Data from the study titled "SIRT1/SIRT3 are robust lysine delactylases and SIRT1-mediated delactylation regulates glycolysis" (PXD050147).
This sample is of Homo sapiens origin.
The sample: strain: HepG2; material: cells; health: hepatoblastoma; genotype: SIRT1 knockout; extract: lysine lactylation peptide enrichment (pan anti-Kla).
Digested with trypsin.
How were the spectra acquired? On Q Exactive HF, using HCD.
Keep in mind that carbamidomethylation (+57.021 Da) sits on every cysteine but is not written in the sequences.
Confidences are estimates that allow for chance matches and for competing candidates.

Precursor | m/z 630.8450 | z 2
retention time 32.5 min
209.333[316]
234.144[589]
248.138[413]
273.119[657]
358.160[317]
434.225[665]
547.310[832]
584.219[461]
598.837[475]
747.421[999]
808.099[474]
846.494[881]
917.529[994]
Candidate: ASNAAVK[Lactyl]LAESK
Certainty: 0.90
Elemental formula: C53H93N15O20; Mass error: +2.6 ppm; Backbone bonds with an ion: 7 of 11
Marked peaks:
m/z 234.144: y2
m/z 273.119: b3
m/z 434.225: y4
m/z 547.310: y5
m/z 747.421: y6
m/z 846.494: y7
m/z 917.529: y8